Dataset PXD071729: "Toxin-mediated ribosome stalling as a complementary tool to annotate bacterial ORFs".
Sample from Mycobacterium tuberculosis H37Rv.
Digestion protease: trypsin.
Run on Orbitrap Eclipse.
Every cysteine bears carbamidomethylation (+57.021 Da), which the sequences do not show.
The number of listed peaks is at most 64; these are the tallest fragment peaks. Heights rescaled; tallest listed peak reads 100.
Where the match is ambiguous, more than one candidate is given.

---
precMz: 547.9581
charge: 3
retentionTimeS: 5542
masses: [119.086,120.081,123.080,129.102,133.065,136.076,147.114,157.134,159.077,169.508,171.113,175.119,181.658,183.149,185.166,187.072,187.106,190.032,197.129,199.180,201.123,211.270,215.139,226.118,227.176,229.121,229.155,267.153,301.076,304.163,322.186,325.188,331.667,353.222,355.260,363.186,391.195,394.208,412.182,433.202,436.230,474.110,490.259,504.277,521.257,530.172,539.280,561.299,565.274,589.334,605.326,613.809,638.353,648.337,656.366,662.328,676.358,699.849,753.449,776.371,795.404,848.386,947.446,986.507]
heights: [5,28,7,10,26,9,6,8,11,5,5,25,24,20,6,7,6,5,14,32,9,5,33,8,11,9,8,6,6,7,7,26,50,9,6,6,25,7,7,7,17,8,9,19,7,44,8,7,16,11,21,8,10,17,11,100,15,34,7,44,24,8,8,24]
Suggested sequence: LLGSVGEPINPEAW(+3.99)R, highly likely, 90%
Mods: oxidation to kynurenine on W14
Chemical formula: C73H116N20O23
Error: +0.2 ppm
Source protein: Acetyl-coenzyme A synthetase (acsA, P9WQD1)
Protein positions: 382-396
Species: Mycobacterium tuberculosis
Stretches of unproven order: G3-E7, P8-I9, A13-W14
Explained peaks: 175.119 [y1] | 199.180 [a2] | 227.176 [b2] | 325.188 [internal PIN] | 331.667 [y5 2+] | 353.222 [b4-H2O] | 412.182 [internal NPEA] | 436.230 [y3] | 565.274 [y4] | 638.353 [b7-H2O] | 656.366 [b7] | 662.328 [y5] | 776.371 [y6] | 986.507 [y8]